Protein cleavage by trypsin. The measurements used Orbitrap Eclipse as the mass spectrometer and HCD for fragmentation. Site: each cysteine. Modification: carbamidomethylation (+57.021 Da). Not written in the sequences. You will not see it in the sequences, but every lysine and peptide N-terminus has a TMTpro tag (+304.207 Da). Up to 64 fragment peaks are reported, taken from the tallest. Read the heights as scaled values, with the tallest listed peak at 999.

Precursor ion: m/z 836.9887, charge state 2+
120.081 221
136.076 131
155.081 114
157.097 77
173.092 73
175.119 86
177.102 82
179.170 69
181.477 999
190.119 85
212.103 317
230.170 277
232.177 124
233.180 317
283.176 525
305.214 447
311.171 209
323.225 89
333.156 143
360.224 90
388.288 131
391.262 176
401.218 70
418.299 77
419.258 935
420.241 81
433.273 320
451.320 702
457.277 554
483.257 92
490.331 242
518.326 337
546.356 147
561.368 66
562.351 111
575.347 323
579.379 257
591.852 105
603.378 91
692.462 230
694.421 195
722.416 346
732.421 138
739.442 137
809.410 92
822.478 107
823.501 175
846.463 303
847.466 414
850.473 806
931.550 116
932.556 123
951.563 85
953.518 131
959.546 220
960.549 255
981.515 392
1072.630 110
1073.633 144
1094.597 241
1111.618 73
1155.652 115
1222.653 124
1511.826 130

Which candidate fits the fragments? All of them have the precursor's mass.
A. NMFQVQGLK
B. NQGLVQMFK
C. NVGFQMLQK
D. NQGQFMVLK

Select C (NVGFQMLQK). Counting the matched b and y ions gives 4 for A, 3 for B, 14 for C and 3 for D.

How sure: high, 99%
Annotated peaks:
120.081	immonium F
157.097	VG internal
305.214	cleaved tag
333.156	GFQ internal
391.262	a1
419.258	b1
451.320	y1
490.331	a2
518.326	b2
561.368	y2-H2O
562.351	y2-NH3
575.347	b3
579.379	y2
692.462	y3
694.421	a4
722.416	b4
822.478	a5
823.501	y4
850.473	b5
951.563	y5
953.518	a6
981.515	b6
1094.597	b7
1155.652	y7
1222.653	b8